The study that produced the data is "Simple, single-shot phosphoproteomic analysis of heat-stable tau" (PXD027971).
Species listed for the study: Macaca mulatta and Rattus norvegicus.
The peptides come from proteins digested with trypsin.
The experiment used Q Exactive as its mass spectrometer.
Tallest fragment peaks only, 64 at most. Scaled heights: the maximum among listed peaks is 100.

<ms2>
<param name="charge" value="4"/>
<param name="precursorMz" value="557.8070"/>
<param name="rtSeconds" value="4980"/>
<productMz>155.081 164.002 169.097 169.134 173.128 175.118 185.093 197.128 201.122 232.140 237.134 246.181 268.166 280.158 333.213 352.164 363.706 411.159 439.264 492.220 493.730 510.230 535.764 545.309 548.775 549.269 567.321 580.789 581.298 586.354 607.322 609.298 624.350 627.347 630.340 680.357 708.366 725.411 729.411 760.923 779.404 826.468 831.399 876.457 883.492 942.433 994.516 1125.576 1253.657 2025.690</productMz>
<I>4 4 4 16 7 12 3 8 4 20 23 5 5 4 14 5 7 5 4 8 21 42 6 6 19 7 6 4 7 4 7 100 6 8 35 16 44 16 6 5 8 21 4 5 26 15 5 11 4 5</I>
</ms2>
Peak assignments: 155.081 is internal GP | 169.097 is internal AP | 169.134 is internal PV-28 | 197.128 is internal PV | 237.134 is b_2 | 246.181 is y_2 | 268.166 is internal VAP | 280.158 is y_5^2+ | 333.213 is y_3 | 352.164 is b_3 | 411.159 is internal HDSA | 439.264 is internal PVKN | 492.220 is b_5-18 | 510.230 is b_5 | 567.321 is internal PVKNQ | 609.298 is b_6 | 624.350 is internal PVKNQG | 627.347 is y_12^2+ | 630.340 is y_6 | 708.366 is b_7 | 725.411 is y_14^2+ | 729.411 is y_7 | 760.923 is y_15^2+ | 779.404 is b_8 | 826.468 is y_8 | 876.457 is b_9 | 883.492 is y_9 | 994.516 is y_10-17 | 1125.576 is y_11
Candidate: VHDSAVVAPVKNQGPVAPESVK - almost certain, 99%
PTMs: none
Chemical formula: C98H162N28O31
Calculated monoisotopic mass: 2227.1961 Da
Precursor mass error: +1.3 ppm
Intensity explained: 71%
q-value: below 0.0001
Precursor neutral mass: 2227.199 Da
Residues whose order the peaks leave open: V1-H2, S4-A5, N12-Q13, P18-E19, V21-K22